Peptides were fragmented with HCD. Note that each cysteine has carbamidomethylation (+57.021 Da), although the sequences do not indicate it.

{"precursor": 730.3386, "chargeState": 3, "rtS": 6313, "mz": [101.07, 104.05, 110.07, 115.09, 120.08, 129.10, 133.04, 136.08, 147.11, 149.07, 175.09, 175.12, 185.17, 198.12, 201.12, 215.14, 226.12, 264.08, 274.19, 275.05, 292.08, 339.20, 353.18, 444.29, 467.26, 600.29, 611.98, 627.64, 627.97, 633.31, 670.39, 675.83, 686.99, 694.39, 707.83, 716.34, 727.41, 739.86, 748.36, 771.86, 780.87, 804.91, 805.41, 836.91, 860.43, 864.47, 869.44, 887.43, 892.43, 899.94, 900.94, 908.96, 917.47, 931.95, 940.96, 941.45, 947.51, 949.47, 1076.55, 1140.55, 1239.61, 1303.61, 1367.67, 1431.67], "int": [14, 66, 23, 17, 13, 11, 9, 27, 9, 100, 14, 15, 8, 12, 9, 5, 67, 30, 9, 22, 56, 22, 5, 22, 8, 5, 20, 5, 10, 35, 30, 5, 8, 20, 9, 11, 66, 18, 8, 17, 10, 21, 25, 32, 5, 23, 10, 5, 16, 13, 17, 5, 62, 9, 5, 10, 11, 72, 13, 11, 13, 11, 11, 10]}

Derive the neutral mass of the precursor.
A neutral mass of 2187.994 Da follows from (m/z − 1.00728) × 3.

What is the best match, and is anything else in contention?
MCPQLQQYEM[Oxidation]HGPEGLRV
Match confidence: 99%

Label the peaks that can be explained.
Imm-Q = 101.07; Imm-M = 104.05; Imm-H = 110.07; Imm-C(cam) = 133.04; Imm-Y = 136.08; int. PQ-28 = 198.12; int. PQ = 226.12; a_2 = 264.08; y_2 = 274.19; b_2 = 292.08; int. PQL = 339.20; y_4 = 444.29; int. PQLQ = 467.26; y_16^3+ = 633.31; y_6 = 670.39; y_12-17^2+ = 707.83; y_12^2+ = 716.34; y_7 = 727.41; y_13-17^2+ = 771.86; y_14-64^2+ = 804.91; y_14-64^2+ isotope = 805.41; y_14^2+ = 836.91; y_8 = 864.47; y_15-17^2+ = 892.43; y_15^2+ = 900.94; y_16-64^2+ = 917.47; y_16-17^2+ = 940.96; y_16-17^2+ isotope = 941.45; y_9-64 = 947.51; y_16^2+ = 949.47; y_10-64 = 1076.55; y_10 = 1140.55; y_11-64 = 1239.61; y_11 = 1303.61; y_12-64 = 1367.67; y_12 = 1431.67